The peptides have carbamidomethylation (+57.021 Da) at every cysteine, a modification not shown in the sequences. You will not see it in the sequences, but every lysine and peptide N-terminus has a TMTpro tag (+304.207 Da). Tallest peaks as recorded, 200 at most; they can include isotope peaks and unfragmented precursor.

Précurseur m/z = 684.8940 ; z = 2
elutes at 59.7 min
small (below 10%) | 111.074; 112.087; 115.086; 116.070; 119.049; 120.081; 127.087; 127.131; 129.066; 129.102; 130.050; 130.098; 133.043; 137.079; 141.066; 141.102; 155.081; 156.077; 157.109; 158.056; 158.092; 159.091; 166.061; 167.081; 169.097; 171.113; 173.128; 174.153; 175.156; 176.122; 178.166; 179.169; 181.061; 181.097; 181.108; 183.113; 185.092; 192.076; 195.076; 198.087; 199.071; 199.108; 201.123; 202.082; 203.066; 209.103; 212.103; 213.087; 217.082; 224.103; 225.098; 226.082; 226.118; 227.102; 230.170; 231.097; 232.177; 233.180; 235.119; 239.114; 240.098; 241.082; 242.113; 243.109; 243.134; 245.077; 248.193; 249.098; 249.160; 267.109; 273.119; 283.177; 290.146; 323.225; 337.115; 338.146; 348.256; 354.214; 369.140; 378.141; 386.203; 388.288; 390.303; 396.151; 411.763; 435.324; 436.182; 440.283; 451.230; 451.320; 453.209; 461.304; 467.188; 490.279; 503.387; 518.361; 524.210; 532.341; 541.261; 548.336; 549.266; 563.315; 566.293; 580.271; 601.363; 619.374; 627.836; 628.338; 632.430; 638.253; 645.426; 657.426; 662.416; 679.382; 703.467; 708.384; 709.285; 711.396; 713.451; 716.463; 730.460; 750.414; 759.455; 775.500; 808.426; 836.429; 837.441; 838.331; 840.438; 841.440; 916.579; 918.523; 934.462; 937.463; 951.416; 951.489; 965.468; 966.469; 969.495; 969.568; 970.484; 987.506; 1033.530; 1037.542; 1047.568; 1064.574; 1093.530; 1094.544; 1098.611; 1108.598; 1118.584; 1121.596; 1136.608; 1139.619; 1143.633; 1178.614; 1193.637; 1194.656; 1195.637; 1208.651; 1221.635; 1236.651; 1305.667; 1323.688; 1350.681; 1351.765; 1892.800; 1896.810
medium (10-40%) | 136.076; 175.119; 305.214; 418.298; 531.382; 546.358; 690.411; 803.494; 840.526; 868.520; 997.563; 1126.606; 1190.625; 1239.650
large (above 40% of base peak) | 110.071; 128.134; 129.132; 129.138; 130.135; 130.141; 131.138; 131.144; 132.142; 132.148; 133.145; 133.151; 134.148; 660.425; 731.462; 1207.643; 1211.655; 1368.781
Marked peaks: 112.087 imm R-17, 127.131 reporter ion, 128.134 reporter ion, 129.132 reporter ion, 129.138 reporter ion, 130.135 reporter ion, 130.141 reporter ion, 131.138 reporter ion, 131.144 reporter ion, 132.142 reporter ion, 132.148 reporter ion, 133.145 reporter ion, 133.151 reporter ion, 134.148 reporter ion, 136.076 imm Y, 137.079 imm Y isotope, 157.109 y1-18, 158.092 y1-17, 175.119 y1, 176.122 y1 isotope, 273.119 y2-17, 290.146 y2, 305.214 whole tag, 390.303 a1, 418.298 b1, 436.182 y3-17, 453.209 y3, 532.341 b2, 549.266 y4-17, 566.293 y4, 601.363 b3-18, 619.374 b3, 662.416 a4, 679.382 y5, 690.411 b4, 750.414 y6, 775.500 a5, 803.494 b5, 837.441 y7, 916.579 b6, 934.462 y8-17, 951.489 y8, 1368.781 prec
Peptide call: LNSAIIYDR
Confidence in the match: 0.99
Alternative assignments: n/a
Theoretical neutral mass: 1367.7734 Da | Mass error: +0.1 ppm | Share of listed intensity explained: 56% | Bond coverage: 8 of 8 | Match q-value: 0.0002 | From protein: Ribonucleoside-diphosphate reductase (Rrm1, A0A8I5Y915)

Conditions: organism=Rattus norvegicus. Conditions of this sample: material: hippocampus; time: aged (70 weeks old at start); tmt mix: ethanol gavage and water gavage rats; fraction: 17. Cleavage enzyme: trypsin. Data acquired on Q Exactive HF.